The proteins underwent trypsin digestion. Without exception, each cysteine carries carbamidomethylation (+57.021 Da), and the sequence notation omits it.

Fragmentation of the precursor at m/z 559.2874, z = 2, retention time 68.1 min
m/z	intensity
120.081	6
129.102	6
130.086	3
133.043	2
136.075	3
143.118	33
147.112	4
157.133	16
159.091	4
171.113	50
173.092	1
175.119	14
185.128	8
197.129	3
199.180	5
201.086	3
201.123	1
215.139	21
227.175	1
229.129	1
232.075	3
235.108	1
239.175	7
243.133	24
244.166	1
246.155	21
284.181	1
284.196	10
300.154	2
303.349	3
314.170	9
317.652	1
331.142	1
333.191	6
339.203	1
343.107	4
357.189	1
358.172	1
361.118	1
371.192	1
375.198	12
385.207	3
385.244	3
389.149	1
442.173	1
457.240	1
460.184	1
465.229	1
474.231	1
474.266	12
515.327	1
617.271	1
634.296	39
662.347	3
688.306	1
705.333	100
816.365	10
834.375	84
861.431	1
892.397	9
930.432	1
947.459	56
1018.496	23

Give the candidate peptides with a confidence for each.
{"VALEACVEAR": "confident, 99%"}

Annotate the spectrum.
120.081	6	?
129.102	6	?
130.086	3	?
133.043	2	imm(C(cam))
136.075	3	?
143.118	33	a2
147.112	4	?
157.133	16	int AL-CO
159.091	4	?
171.113	50	b2
173.092	1	int EA-CO
175.119	14	y1
185.128	8	int AL
197.129	3	?
199.180	5	?
201.086	3	int EA
201.123	1	?
215.139	21	int LE-CO
227.175	1	?
229.129	1	y2-NH3
232.075	3	int AC
235.108	1	?
239.175	7	?
243.133	24	int LE
244.166	1	?
246.155	21	y2
284.181	1	?
284.196	10	b3
300.154	2	int VEA
303.349	3	?
314.170	9	int ALE
317.652	1	y5++
331.142	1	int ACV
333.191	6	?
339.203	1	?
343.107	4	int EAC-H2O
357.189	1	y3-H2O
358.172	1	y3-NH3
361.118	1	int EAC
371.192	1	?
375.198	12	y3
385.207	3	int ALEA
385.244	3	?
389.149	1	int CVE
442.173	1	?
457.240	1	y4-NH3
460.184	1	int EACV
465.229	1	y8-H2O++
474.231	1	y8++
474.266	12	y4
515.327	1	?
617.271	1	y5-NH3
634.296	39	y5
662.347	3	?
688.306	1	y6-NH3
705.333	100	y6
816.365	10	y7-H2O
834.375	84	y7
861.431	1	?
892.397	9	?
930.432	1	y8-NH3
947.459	56	y8
1018.496	23	y9

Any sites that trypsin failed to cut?
No site was missed.

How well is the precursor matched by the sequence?
Theoretical m/z = 559.2871, thus error = +0.4 ppm.

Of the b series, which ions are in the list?
b2 and b3.